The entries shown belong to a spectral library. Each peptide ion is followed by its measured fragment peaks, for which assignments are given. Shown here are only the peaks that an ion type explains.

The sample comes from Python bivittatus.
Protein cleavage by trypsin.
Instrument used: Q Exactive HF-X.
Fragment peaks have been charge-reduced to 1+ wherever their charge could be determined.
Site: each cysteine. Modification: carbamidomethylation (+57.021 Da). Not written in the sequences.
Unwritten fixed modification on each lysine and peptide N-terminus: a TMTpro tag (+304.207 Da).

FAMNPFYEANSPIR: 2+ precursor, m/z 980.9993
120.081; 14 = immonium F | 136.076; 14 = immonium Y | 175.119; 33 = y1 | 305.214; 56 = tag ion | 368.229; 18 = y3-17
424.288; 26 = a1 | 452.283; 62 = b1 | 523.320; 48 = b2 | 654.360; 34 = b3 | 657.369; 39 = y6
768.403; 69 = b4 | 949.477; 15 = y8 | 1012.528; 14 = b6 | 1193.595; 100 = y10 | 1307.640; 42 = y11
1438.681; 40 = y12 | 1509.715; 59 = y13 | 1656.783; 21 = b12-17
Confidence in the match: high

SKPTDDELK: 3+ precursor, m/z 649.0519
305.215; 57 = tag ion | 392.246; 22 = b1 | 451.321; 85 = y1 | 564.406; 37 = y2 | 693.448; 56 = y3
796.555; 23 = a2 | 808.475; 57 = y4 | 824.550; 58 = b2 | 1121.603; 100 = y7 | 1137.678; 51 = b5
1252.704; 69 = b6 | 1381.747; 45 = b7
Confidence in the match: high

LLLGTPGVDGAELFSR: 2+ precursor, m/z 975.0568
175.119; 26 = y1 | 305.214; 27 = tag ion | 390.304; 23 = a1 | 418.299; 71 = b1 | 522.304; 15 = y4
531.383; 50 = b2 | 644.467; 32 = b3 | 701.488; 16 = b4 | 774.541; 10 = a5 | 779.404; 100 = y7
802.536; 33 = b5 | 1147.574; 54 = y11 | 1170.707; 6 = b9 | 1305.643; 38 = y13 | 1531.813; 31 = y15
Confidence in the match: high

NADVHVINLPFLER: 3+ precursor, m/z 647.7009
110.072; 100 = immonium H | 175.119; 15 = y1 | 209.140; 9 = internal VH-28 | 237.135; 16 = internal VH | 245.128; 6 = internal PF
305.214; 3 = tag ion | 336.203; 5 = internal VHV | 358.213; 4 = internal LPF | 487.255; 3 = internal PFLE | 490.295; 3 = b2
564.314; 4 = y4 | 605.322; 66 = b3 | 644.340; 8 = y5-17 | 661.367; 28 = y5 | 676.394; 6 = a4
704.390; 75 = b4 | 774.451; 10 = y6 | 813.453; 11 = a5 | 841.448; 56 = b5 | 871.468; 4 = y7-17
888.494; 31 = y7 | 940.516; 13 = b6 | 1001.578; 59 = y8 | 1053.600; 3 = b7 | 1100.646; 34 = y9
1167.645; 5 = b8 | 1237.705; 9 = y10
Confidence in the match: high

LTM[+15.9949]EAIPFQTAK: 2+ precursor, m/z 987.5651
305.215; 29 = tag ion | 390.304; 20 = a1 | 418.299; 56 = b1 | 451.321; 68 = y1 | 519.346; 20 = b2
522.358; 33 = y2 | 623.406; 31 = y3 | 731.427; 21 = b4-64 | 751.465; 18 = y4 | 795.425; 21 = b4
802.464; 74 = b5-64 | 838.463; 20 = a5 | 866.462; 65 = b5 | 898.535; 9 = y5 | 915.548; 91 = b6-64
951.553; 18 = a6 | 977.576; 11 = y6-18 | 979.547; 82 = b6 | 995.586; 100 = y6 | 1108.670; 17 = y7
1179.707; 12 = y8
Confidence in the match: high

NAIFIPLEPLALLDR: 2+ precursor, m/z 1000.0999
120.081; 3 = immonium F | 175.119; 23 = y1 | 211.144; 2 = internal IP | 282.181; 3 = internal PLA | 305.215; 6 = tag ion
340.187; 5 = internal PLE | 419.257; 17 = b1 | 462.299; 5 = a2 | 490.294; 24 = b2 | 575.384; 6 = a3
603.379; 30 = b3 | 722.451; 4 = a4 | 750.447; 40 = b4 | 797.488; 26 = y7 | 835.534; 5 = a5
863.531; 38 = b5 | 1136.667; 69 = y10 | 1202.710; 4 = b8 | 1249.753; 15 = y11 | 1396.820; 31 = y12
1509.904; 13 = y13 | 1580.940; 8 = y14 | 1999.189; 100 = parent
Confidence in the match: high